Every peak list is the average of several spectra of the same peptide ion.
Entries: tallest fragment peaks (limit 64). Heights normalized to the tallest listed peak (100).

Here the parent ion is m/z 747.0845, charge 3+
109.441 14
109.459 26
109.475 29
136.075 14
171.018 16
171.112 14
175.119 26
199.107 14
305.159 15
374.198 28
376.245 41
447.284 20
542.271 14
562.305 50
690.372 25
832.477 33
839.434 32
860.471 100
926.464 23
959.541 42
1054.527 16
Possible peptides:
1. (+304.21)-AADQGLVILQSPTVGYFR (prob. 99%)
Mods: an iTRAQ 8-plex tag on the N-terminus | Calculated mass: 2238.2315 Da | Intensity explained: 81% | Backbone bonds with an ion: 11 of 17
Matched peaks: 860.471 = b6, 562.305 = b3, 959.541 = b7, 376.245 = b1, 832.477 = a6, 839.434 = y7, 175.119 = y1, 690.372 = b4, 926.464 = y8, 447.284 = b2, 1054.527 = y9, 305.159 = y2-NH3, 136.075 = imm. Y, 542.271 = y4, 199.107 = int(PT), 171.112 = int(GL)

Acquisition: Organism(s): Arabidopsis thaliana. Fragmentation technique: HCD.